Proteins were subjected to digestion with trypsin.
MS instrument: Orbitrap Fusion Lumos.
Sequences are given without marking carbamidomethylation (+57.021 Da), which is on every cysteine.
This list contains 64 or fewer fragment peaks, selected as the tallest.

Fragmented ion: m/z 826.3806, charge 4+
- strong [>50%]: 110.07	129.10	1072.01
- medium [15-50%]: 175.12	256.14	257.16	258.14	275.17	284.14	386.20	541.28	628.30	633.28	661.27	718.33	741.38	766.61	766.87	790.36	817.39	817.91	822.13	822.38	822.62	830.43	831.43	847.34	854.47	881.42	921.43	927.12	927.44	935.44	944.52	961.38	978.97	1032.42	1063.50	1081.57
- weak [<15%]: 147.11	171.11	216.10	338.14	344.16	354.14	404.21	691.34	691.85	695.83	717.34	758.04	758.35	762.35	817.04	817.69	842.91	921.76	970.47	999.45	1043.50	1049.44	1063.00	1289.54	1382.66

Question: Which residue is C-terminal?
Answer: It is lysine (K).

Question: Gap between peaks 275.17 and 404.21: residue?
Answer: It works out to 129.04, which fits glutamate (E) (residue mass 129.04).

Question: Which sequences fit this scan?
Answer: (pyro)-QEPWHGENAKGESGQSTNREQDLLSHEQK
Match probability: 99%
Could also be: none

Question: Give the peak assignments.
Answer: imm H 110.07, y1-H2O 129.10, y19(2+) 1072.01, b9 1032.42, b8 961.38, precursor-NH3(4+) 13C 822.38, b5 661.27, a5 633.28, y17(2+) 978.97, y2-NH3 258.14, y5 628.30, y24(3+) 881.42, y3-H2O 386.20, internal PW-CO 256.14, y6 741.38, y4 541.28, y19-NH3(2+) 1063.50, precursor-NH3(4+) 822.13, y16(2+) 935.44, y2 275.17, y7 854.47, b7 847.34, y2-H2O 257.16, y25(3+) 927.12, b25(3+) 921.43, internal PW 284.14, y14(2+) 842.91, b3 338.14, y18(2+) 1043.50, y3 404.21, y11(2+) 691.85, y17-NH3(2+) 970.47, y1 147.11, y19-H2O(2+) 1063.00, internal QS 216.10, internal SHE 354.14

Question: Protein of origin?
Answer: Semenogelin-1 (SEMG1, P04279), residues 395 to 423.

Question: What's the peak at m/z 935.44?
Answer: You are looking at y16(2+) at m/z 935.44, which corresponds to the last 16 residues (GQSTNREQDLLSHEQK), charge 2+.